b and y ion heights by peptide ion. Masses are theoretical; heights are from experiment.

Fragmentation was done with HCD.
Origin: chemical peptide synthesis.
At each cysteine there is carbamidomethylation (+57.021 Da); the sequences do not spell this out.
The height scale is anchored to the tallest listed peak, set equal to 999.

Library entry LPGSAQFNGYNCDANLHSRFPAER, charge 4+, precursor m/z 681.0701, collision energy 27
175.119 117 y1
211.144 95 b2
426.235 97 b5
431.730 97 y7^2
433.230 96 y11^3
471.573 50 y12^3
472.251 98 y4
500.260 236 y8^2
524.916 254 y13^3
554.293 422 b6
556.802 86 y9^2
562.930 338 y14^3
613.823 315 y10^2
617.285 174 y15^3
619.320 73 y5
636.292 115 y16^3
649.342 559 y11^2
701.362 239 b7
706.855 985 y12^2
786.870 999 y13^2
815.405 92 b8
843.892 888 y14^2
872.426 77 b9
925.424 154 y15^2
953.934 108 y16^2

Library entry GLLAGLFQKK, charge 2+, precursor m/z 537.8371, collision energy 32
147.113 117 y1
171.113 497 b2
275.208 164 y2
284.197 731 b3
332.213 13 y5^2
355.234 109 b4
360.724 124 y6^2
396.242 363 y7^2
403.266 101 y3
412.255 60 b5
452.784 866 y8^2
509.326 73 y9^2
525.340 29 b6
550.335 258 y4
663.419 109 y5
672.408 14 b7
720.440 885 y6
791.477 999 y7
800.466 8 b8
904.561 353 y8
928.561 4 b9

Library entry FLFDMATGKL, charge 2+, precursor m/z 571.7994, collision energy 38
132.102 61 y1
260.197 608 y2
261.160 999 b2
317.218 791 y3
408.228 22 b3
418.266 955 y4
489.303 515 y5
523.255 72 b4
620.344 508 y6
735.371 440 y7
882.439 725 y8
995.523 104 y9

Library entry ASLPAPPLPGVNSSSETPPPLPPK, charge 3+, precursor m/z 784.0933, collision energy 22
147.113 119 y1
159.076 108 b2
272.160 222 b3
341.218 515 y3
369.213 158 b4
373.234 209 y7^2
440.250 891 b5
648.408 205 y6
725.383 287 y14^2
745.461 284 y7
747.440 191 b8
802.420 279 y16^2
956.015 999 y19^2
1040.060 371 y21^2